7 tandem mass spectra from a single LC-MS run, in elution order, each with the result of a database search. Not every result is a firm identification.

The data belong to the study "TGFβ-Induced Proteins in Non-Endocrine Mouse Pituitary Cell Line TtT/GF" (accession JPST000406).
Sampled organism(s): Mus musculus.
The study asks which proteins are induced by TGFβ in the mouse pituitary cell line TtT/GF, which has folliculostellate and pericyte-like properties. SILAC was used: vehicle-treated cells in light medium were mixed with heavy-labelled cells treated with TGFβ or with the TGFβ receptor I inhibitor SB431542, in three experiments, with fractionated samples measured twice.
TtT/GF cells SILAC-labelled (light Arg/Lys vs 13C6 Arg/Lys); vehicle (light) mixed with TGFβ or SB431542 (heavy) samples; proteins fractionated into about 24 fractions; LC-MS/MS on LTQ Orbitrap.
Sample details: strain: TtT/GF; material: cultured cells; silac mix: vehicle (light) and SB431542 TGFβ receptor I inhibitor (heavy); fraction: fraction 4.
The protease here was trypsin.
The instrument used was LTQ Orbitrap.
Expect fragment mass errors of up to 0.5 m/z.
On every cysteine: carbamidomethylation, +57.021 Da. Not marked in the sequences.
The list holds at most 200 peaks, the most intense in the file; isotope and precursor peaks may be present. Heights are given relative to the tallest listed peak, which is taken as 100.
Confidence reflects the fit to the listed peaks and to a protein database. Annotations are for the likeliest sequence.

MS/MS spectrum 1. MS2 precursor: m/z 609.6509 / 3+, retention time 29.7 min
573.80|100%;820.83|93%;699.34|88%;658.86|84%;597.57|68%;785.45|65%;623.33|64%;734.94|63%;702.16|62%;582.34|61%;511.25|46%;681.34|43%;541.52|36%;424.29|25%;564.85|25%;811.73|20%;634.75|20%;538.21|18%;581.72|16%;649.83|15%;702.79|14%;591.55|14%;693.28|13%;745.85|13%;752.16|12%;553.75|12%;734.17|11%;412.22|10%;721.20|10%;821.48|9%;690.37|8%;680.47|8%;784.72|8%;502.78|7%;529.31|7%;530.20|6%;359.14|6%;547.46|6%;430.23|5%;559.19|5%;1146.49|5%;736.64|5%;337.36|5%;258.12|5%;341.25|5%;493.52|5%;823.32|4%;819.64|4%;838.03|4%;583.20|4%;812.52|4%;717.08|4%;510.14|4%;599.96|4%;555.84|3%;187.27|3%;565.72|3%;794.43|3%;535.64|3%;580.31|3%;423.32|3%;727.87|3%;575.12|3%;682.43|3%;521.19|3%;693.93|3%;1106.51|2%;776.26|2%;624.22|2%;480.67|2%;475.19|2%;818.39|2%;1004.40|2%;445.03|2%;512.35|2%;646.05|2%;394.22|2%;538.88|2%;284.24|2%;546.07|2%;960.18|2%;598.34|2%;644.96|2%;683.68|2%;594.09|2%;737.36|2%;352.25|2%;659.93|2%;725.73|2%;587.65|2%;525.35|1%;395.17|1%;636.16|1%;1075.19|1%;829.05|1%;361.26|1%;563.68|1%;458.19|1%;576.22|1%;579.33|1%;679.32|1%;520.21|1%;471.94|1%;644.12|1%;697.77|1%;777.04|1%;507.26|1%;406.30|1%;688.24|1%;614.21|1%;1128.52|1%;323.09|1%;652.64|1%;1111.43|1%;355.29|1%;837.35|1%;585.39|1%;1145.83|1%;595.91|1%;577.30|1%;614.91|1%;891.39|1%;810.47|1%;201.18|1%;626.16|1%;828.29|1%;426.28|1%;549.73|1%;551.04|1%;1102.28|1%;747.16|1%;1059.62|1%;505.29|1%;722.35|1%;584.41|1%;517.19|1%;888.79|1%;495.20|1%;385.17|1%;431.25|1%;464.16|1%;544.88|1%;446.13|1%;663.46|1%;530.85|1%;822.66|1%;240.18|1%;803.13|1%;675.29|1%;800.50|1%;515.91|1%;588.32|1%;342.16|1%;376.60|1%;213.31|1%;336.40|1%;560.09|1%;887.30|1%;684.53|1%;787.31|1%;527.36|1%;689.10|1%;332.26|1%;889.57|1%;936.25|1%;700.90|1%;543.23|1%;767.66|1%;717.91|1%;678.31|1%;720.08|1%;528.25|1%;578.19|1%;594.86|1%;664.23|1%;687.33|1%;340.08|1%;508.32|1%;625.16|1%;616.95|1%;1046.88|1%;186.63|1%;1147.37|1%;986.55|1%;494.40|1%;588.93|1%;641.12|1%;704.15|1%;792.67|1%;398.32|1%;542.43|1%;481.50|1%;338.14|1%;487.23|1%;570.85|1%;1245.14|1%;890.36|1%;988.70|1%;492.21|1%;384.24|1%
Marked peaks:
258.12  b3
359.14  b4
412.22  y9²⁺ or b5-H2O
424.29  y4
430.23  b5
431.25  b5 iso1
502.78  b10²⁺
511.25  y5
512.35  y5 iso1
538.21  b11²⁺
553.75  y12²⁺
559.19  b6
560.09  b6 iso1
564.85  b12-H2O²⁺
573.80  b12²⁺
582.34  y6
583.20  y6 iso1
623.33  b13²⁺
634.75  y13²⁺
649.83  b14-H2O²⁺
658.86  b14²⁺
681.34  y7
682.43  y7 iso1
690.37  y14-H2O²⁺
693.28  b15-H2O²⁺ or a7
699.34  y14²⁺
702.16  b15²⁺
721.20  b7
722.35  b7 iso1
734.94  y15²⁺
745.85  b16²⁺
785.45  y16²⁺
794.43  b17²⁺
818.39  b8
820.83  y17²⁺
838.03  b18²⁺
1004.40  b10
1106.51  y12
1146.49  b12
1147.37  b12 iso1
Candidate sequences:
1. GEATAER(+6.02)PGEAAVASSPSK(+6.02) (prob. 99%)
Calculated mass: 1825.9209 Da; Precursor mass error: +5.5 ppm; Backbone bonds with an ion: 16 of 18; Protein: Myristoylated alanine-rich C-kinase substrate (Marcks, P26645); Residues whose order the peaks leave open: G1-E2, G9-E10

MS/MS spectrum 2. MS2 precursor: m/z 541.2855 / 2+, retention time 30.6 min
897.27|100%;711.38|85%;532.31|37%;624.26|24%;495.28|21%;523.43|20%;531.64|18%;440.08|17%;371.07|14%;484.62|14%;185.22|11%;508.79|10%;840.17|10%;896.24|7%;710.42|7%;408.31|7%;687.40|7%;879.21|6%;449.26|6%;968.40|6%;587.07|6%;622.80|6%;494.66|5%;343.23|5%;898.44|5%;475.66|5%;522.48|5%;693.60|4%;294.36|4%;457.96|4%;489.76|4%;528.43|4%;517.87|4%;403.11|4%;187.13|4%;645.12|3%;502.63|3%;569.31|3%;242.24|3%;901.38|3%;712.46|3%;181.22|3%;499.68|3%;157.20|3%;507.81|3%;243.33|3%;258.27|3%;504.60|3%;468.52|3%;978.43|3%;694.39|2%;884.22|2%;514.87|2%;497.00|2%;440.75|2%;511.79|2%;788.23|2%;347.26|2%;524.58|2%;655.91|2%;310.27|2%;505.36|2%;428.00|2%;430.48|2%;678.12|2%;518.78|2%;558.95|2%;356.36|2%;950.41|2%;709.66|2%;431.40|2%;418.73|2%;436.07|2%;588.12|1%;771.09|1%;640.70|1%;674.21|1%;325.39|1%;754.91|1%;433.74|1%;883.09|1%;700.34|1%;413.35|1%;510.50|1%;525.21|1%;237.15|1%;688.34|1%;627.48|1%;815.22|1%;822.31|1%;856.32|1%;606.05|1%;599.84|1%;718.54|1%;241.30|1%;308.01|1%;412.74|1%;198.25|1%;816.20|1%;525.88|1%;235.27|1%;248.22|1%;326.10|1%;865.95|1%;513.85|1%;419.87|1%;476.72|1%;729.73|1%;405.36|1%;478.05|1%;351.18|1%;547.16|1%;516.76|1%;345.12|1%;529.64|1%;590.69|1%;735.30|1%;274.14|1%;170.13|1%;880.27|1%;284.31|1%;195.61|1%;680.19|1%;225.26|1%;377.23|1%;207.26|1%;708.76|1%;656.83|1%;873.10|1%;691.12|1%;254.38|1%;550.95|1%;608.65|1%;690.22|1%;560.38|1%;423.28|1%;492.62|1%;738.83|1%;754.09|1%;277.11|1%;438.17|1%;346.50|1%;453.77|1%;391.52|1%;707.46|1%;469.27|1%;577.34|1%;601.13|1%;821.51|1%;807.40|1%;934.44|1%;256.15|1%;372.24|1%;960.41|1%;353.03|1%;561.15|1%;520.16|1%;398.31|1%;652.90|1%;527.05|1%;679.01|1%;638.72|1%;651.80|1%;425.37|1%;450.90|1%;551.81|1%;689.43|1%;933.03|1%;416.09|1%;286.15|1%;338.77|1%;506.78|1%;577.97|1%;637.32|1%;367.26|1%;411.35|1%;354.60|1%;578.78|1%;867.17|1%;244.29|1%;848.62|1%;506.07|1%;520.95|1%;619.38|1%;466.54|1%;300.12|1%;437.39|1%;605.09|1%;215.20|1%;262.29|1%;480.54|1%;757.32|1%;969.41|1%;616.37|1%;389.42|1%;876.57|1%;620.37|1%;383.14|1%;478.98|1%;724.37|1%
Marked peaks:
157.20  a2
181.22  y1
185.22  b2
242.24  b3
343.23  a4
371.07  b4
372.24  b4 iso1
408.31  y3
440.08  b5-H2O
484.62  y9²⁺
495.28  y4
532.31  prec-H2O²⁺
569.31  b6-H2O
587.07  b6
588.12  b6 iso1
624.26  y5
711.38  y6
712.46  y6 iso1
788.23  b8
840.17  y7
897.27  y8
898.44  y8 iso1
901.38  b9
968.40  y9
969.41  y9 iso1
Candidate sequences:
1. LAGESESNLR(+6.02) (prob. 99%)
Calculated mass: 1080.5507 Da; Precursor mass error: +5.3 ppm; Backbone bonds with an ion: 9 of 9; Protein: Transitional endoplasmic reticulum ATPase (Vcp, Q01853); Residues whose order the peaks leave open: none

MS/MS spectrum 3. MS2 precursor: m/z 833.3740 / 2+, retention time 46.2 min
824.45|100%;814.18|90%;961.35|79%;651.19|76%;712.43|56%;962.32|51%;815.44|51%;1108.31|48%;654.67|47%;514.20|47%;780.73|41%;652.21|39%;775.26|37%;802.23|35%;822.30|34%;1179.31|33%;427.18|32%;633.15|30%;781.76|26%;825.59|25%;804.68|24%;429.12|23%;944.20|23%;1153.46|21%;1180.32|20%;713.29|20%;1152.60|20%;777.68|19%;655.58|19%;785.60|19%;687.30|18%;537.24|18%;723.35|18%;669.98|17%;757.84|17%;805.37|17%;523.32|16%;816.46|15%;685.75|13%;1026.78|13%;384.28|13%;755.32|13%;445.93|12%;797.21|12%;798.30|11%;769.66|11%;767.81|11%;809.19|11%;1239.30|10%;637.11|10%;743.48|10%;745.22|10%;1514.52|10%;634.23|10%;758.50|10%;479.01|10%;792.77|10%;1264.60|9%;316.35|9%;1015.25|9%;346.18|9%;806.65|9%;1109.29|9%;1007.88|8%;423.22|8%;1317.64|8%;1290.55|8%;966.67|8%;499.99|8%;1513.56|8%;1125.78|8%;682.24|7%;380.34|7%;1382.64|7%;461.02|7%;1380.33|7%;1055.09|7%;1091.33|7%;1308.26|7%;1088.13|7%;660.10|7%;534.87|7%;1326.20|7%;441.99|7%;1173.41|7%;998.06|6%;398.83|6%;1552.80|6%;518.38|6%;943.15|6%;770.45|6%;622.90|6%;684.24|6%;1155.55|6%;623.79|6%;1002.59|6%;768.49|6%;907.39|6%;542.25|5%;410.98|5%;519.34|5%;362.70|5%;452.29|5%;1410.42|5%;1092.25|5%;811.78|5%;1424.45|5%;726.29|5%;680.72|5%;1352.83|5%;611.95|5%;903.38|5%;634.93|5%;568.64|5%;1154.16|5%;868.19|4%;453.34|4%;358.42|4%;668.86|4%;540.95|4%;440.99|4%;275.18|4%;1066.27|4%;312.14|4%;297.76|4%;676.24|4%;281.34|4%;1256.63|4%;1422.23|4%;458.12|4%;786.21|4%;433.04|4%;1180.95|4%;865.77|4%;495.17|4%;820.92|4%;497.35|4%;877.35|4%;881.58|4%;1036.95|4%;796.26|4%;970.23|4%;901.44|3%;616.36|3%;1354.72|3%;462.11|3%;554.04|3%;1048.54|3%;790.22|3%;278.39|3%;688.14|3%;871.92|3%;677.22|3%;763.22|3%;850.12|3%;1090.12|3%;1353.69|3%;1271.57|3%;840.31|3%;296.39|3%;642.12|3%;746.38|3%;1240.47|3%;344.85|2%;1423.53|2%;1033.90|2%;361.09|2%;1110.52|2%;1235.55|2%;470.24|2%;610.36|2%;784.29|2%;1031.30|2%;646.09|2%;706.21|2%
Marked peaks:
427.18  y3
514.20  y4
651.19  y5
652.21  y5 iso1
654.67  y10²⁺
687.30  b6-H2O
688.14  b6-H2O iso1
712.43  y11²⁺
796.26  y6-H2O
797.21  y6-NH3
814.18  y6
824.45  prec-H2O²⁺
961.35  y7
962.32  y7 iso1
1015.25  b8
1091.33  y8-NH3
1092.25  y8-NH3 iso1
1108.31  y8
1109.29  y8 iso1
1152.60  b9
1179.31  y9
1180.32  y9 iso1
1239.30  b10
1240.47  b10 iso1
1290.55  y10-H2O
1423.53  y11
1513.56  b12
Candidate sequences:
1. LEDEAFFYHSNCK(+6.02) (prob. 99%)
Calculated mass: 1664.7236 Da; Precursor mass error: +5.9 ppm; Backbone bonds with an ion: 10 of 12; Protein: Thymocyte nuclear protein 1 (Thyn1, Q91YJ3); Residues whose order the peaks leave open: L1-E2, N11-C12

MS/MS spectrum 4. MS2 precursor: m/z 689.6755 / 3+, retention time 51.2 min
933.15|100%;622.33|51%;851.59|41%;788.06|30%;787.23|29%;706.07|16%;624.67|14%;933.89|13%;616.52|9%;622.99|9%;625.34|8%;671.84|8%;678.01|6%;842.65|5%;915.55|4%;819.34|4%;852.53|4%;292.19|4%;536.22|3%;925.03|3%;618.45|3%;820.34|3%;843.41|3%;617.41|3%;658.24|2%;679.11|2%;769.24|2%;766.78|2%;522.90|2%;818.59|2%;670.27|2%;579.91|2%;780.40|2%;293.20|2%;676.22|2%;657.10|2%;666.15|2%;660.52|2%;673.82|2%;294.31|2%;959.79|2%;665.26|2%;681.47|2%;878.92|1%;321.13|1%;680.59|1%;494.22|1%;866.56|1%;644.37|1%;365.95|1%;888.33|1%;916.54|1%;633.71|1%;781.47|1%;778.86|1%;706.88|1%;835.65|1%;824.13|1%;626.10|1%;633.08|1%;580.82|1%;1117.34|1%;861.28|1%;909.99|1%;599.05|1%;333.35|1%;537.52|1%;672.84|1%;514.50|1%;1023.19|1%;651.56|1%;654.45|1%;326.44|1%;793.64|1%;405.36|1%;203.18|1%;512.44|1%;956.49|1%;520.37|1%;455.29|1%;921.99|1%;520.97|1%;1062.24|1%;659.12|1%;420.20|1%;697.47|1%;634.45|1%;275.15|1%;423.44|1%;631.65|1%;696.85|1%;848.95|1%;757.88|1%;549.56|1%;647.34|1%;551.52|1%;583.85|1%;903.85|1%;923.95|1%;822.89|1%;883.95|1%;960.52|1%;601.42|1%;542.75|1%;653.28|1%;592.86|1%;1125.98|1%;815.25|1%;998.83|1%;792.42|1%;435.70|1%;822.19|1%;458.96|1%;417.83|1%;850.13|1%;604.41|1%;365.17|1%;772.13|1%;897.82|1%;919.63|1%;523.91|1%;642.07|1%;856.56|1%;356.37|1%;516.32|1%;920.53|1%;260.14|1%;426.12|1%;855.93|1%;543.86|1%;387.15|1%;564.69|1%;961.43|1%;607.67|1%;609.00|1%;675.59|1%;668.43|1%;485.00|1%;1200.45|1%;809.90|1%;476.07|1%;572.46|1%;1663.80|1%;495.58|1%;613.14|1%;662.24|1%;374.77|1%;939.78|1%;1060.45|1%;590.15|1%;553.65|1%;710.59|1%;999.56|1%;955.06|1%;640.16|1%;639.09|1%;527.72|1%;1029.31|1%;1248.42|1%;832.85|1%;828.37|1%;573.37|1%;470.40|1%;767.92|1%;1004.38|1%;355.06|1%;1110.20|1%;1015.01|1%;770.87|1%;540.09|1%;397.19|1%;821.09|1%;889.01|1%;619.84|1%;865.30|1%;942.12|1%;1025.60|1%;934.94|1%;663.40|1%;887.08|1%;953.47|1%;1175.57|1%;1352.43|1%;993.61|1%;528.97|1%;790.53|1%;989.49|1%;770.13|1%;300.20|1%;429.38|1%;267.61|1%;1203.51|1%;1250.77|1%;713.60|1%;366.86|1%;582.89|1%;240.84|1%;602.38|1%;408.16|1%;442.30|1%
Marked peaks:
522.90  b8²⁺
536.22  y4
616.52  y10-NH3²⁺ or y14-H2O³⁺
622.33  y14³⁺
624.67  y10²⁺
706.07  y11²⁺
766.78  b12²⁺
787.23  y12²⁺
819.34  b6
842.65  y13-H2O²⁺
851.59  y13²⁺
933.15  y14²⁺
Candidate sequences:
1. AMYQYR(+6.02)PQNEDELELR(+6.02) (prob. 99%)
Calculated mass: 2065.9930 Da; Precursor mass error: +5.6 ppm; Backbone bonds with an ion: 7 of 15; Protein: Vinexin (Sorbs3, Q9R1Z8); Residues whose order the peaks leave open: A1-M2, P7-Q8, N9-E12, L13-R16

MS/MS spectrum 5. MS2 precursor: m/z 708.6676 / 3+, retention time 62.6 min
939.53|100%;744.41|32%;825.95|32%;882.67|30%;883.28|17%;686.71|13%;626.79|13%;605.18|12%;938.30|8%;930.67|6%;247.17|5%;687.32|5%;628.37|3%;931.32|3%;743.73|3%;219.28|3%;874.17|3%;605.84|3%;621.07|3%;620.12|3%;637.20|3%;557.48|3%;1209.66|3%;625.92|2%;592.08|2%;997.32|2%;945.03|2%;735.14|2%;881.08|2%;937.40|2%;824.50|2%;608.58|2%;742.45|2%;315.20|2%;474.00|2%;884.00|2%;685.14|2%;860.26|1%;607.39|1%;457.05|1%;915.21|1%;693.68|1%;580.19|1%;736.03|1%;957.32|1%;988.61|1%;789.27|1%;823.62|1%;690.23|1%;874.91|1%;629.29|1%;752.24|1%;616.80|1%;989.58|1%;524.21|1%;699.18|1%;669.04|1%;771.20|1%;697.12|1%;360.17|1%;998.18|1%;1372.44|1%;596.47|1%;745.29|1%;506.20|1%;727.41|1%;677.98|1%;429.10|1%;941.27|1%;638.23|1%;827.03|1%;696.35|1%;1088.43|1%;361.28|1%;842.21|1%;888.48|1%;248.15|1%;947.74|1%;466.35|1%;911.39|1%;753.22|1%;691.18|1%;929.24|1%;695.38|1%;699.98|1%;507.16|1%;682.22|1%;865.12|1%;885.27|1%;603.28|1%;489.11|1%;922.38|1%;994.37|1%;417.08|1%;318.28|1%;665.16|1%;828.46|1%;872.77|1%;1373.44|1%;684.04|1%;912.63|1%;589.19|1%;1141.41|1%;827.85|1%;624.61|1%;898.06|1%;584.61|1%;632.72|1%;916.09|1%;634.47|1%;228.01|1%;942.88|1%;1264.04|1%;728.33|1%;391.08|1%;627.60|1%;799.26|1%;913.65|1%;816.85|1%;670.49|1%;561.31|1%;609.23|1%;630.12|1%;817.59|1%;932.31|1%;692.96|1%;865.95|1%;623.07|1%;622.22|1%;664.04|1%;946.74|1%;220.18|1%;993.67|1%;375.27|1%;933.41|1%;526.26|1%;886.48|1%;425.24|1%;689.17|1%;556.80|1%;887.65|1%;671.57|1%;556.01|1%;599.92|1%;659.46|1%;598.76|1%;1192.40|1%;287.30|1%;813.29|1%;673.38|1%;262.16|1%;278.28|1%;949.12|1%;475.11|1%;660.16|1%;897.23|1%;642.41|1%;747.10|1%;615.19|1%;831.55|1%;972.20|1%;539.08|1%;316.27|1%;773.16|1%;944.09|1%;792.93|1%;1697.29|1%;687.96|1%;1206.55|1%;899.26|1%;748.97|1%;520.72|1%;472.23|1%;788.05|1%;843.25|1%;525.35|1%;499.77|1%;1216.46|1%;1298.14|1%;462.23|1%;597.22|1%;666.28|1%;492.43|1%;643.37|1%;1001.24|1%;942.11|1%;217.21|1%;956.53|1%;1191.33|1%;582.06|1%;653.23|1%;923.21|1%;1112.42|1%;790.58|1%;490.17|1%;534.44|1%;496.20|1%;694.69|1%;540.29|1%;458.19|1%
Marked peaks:
219.28  a2
247.17  b2
605.18  y10²⁺
626.79  y15³⁺
637.20  b5
638.23  b5 iso1
686.71  y11²⁺
744.41  y12²⁺
824.50  y6
825.95  y13²⁺
882.67  y14²⁺
930.67  y15-H2O²⁺
939.53  y15²⁺
1209.66  y10
Candidate sequences:
1. FVINYDYPNSSEDYVHR(+6.02) (prob. 99%)
Calculated mass: 2122.9692 Da; Precursor mass error: +5.6 ppm; Backbone bonds with an ion: 7 of 16; Protein: Probable ATP-dependent RNA helicase DDX17 (Ddx17, Q501J6); Residues whose order the peaks leave open: F1-V2, P8-S11, E12-R17

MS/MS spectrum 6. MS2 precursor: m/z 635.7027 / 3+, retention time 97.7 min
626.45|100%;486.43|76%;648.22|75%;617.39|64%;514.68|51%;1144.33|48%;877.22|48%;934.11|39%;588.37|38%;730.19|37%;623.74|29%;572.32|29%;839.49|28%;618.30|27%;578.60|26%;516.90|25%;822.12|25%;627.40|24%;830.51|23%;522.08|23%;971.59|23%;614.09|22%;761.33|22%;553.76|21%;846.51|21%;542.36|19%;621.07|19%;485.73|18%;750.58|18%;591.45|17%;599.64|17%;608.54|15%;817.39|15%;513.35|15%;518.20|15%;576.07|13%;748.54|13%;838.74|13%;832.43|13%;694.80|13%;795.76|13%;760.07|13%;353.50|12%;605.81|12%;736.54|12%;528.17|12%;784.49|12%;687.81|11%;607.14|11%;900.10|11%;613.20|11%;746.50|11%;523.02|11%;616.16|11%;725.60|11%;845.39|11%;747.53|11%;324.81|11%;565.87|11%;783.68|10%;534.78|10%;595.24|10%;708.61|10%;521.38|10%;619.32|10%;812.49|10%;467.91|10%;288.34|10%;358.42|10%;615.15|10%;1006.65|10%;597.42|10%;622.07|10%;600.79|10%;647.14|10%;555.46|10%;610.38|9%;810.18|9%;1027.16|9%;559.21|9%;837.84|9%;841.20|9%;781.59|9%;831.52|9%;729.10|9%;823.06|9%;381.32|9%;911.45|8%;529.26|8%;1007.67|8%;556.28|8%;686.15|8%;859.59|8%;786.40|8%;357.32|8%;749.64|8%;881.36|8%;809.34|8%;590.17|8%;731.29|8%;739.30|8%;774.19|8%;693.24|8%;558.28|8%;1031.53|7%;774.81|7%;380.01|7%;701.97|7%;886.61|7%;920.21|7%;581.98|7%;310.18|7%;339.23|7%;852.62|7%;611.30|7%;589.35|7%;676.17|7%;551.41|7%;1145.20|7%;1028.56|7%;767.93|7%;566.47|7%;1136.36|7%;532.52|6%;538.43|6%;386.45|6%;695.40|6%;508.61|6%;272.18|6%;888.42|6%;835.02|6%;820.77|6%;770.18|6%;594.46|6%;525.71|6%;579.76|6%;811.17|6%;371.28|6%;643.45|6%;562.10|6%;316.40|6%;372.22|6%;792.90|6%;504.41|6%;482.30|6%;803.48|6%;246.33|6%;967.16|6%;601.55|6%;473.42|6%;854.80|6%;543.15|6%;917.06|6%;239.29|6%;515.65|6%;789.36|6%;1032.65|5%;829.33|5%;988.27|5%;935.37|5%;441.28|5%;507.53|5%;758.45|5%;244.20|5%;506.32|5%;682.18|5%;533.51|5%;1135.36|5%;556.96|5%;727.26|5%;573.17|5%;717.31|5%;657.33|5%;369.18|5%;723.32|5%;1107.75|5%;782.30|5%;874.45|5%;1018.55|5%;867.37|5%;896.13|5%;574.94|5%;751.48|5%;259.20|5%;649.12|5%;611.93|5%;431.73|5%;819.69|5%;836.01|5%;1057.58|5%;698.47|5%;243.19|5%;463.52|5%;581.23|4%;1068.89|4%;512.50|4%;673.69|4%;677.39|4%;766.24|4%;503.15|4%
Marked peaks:
486.43  y9²⁺
514.68  y10²⁺
588.37  y11²⁺
648.22  y6
649.12  y6 iso1
730.19  b6
731.29  b6 iso1
761.33  y7
837.84  y15²⁺
874.45  y8
877.22  b7
934.11  b8
971.59  y9
1028.56  y10
1144.33  b10
1145.20  b10 iso1
Candidate sequences:
1. VMQEEIFGPILPIVSVK(+6.02) (prob. 65%)
2. something else (prob. 35%)

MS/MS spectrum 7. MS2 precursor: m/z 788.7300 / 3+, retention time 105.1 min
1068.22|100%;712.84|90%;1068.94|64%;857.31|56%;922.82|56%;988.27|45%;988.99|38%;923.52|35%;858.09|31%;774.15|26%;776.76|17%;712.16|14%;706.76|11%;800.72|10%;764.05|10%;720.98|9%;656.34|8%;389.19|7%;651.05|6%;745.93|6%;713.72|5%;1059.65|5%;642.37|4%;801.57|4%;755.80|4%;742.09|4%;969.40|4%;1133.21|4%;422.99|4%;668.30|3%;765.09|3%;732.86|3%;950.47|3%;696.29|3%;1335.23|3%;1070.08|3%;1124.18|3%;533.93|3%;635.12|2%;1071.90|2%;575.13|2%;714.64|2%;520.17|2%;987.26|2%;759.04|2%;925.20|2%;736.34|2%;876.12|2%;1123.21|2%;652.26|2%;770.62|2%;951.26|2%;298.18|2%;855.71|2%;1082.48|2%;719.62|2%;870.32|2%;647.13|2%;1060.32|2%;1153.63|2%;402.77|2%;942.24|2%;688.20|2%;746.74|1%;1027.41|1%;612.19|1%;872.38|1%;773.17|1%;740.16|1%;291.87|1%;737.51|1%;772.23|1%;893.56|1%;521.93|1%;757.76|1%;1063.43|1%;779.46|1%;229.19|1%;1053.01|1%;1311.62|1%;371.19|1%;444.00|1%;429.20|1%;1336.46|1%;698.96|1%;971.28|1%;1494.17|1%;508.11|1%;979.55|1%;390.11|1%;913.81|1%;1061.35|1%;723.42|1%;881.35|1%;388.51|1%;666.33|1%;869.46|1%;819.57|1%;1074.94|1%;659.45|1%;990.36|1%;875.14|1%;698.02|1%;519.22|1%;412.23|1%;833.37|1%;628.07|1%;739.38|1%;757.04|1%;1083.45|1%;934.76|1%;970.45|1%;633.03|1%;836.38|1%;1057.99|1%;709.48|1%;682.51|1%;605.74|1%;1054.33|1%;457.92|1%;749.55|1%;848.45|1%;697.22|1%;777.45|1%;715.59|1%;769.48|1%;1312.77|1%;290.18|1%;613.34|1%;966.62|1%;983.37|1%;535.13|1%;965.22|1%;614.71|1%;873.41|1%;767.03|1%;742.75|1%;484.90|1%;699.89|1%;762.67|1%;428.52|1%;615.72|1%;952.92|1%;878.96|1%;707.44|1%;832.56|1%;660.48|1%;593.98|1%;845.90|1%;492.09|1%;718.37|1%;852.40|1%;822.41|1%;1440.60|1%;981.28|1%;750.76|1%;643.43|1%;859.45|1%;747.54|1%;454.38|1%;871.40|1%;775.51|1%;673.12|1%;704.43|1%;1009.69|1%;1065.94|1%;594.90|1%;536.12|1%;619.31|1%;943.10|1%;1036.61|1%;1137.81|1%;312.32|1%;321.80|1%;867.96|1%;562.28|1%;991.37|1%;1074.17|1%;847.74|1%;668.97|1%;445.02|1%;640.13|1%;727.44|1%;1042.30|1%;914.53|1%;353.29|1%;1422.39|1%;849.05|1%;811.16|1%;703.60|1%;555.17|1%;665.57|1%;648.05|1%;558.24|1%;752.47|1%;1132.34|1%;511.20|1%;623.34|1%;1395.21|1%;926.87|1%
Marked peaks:
389.19  b3
390.11  b3 iso1
520.17  b4
642.37  y5
643.43  y5 iso1
651.05  b5
656.34  y12²⁺
706.76  y18-H2O³⁺
712.16  y13-H2O²⁺ or y13-NH3²⁺
712.84  y18³⁺
720.98  y13²⁺
755.80  y19³⁺
764.05  b6
765.09  b6 iso1
800.72  y14²⁺
857.31  y15²⁺
922.82  y16²⁺
969.40  y8
970.45  y8 iso1
988.27  y17²⁺
1068.22  y18²⁺
1133.21  y19²⁺
Candidate sequences:
1. VECMMLCEGTAIVLDMVR(+6.02)PK(+6.02) (prob. 99%)
Calculated mass: 2363.1582 Da; Precursor mass error: +4.2 ppm; Backbone bonds with an ion: 10 of 19; Protein: Inverted formin-2 (Inf2, Q0GNC1); Residues whose order the peaks leave open: G9-I12, V13-D15, M16-K20